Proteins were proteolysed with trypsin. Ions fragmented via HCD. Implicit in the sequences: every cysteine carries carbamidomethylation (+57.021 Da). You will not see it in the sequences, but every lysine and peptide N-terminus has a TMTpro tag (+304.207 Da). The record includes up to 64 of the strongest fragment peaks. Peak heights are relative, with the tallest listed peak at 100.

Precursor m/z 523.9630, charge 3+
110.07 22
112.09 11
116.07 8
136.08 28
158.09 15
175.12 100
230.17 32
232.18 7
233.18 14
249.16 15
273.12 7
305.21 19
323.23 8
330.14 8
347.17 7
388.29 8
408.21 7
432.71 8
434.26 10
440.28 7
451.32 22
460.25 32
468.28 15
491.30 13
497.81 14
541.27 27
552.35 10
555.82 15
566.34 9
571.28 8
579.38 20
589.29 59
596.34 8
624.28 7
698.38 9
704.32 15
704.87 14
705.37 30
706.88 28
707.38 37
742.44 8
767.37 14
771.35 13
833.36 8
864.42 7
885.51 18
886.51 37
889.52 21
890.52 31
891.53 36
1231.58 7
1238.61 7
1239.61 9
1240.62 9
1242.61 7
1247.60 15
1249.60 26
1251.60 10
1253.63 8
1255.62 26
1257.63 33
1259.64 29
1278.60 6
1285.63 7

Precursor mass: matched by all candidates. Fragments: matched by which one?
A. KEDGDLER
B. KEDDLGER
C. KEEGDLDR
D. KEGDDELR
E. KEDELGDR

E.

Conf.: 99%
Assigned peaks: 175.12 [y1], 589.29 [y5], 460.25 [y4], 305.21 [tag ion], 158.09 [y1-NH3], 704.32 [y6], 555.82 [b4(2+)], 491.30 [b3(2+)], 112.09 [immonium R-NH3], 833.36 [y7], 330.14 [y3-NH3], 571.28 [y5-H2O], 347.17 [y3], 273.12 [y2-NH3]